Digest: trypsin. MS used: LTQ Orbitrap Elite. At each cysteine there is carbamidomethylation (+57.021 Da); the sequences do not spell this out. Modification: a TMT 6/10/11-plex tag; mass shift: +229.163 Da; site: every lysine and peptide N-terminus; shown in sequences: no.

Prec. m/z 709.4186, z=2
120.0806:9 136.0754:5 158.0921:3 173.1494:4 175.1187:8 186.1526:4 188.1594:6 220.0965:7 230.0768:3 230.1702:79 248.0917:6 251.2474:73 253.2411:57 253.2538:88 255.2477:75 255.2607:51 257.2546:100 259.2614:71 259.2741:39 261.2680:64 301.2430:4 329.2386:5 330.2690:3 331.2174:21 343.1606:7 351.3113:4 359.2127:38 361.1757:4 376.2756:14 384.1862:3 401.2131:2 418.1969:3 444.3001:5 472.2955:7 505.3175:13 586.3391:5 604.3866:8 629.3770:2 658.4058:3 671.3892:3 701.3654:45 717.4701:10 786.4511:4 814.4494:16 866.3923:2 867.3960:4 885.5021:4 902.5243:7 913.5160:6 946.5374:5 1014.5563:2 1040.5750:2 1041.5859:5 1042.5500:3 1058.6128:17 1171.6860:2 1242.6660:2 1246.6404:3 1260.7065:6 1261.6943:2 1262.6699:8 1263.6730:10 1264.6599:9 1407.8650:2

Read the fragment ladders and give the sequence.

The precursor ion (m/z 709.4186, charge 2+) has a neutral mass of 1416.823 Da.

The y-ion series, read from the C-terminus, with a start of 19.018 (water plus a proton):
y1 376.2756: +357.2578 = K(+229.16)
y2 505.3175: +129.0419 = E
y3 604.3866: +99.0691 = V
y4 717.4701: +113.0835 = L/I
y6 946.5374: +229.0673 = a gap, perhaps D + N
Between the last y ion and the whole peptide (MH+): 471.29 = a gap, perhaps E + L/I, after taking off the terminal +229.16

b ions in order from the N-terminus, measured from a proton (1.007):
b1 359.2127: +358.2054 = E with the terminal +229.16
b2 472.2955: +113.0828 = L/I
b3 586.3391: +114.0436 = N
b4 701.3654: +115.0263 = D
b5 814.4494: +113.0840 = L/I
b6 913.5160: +99.0666 = V
Subtract the last b ion from the whole peptide (MH+, less water): 486.30 = a gap, perhaps E + K(+229.16)

Sequence matched: EINDLVEK (theoretical mass 1416.823 Da). Telling L from I takes more than these masses.

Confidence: firm, 99%
Fragment ions: whole tag (230.1702), a1 (331.2174), b1 (359.2127), y1 (376.2756), a2 (444.3001), b2 (472.2955), y2 (505.3175), b3 (586.3391), y3 (604.3866), b4 (701.3654), y4 (717.4701), a5 (786.4511), b5 (814.4494), b6 (913.5160), y6 (946.5374)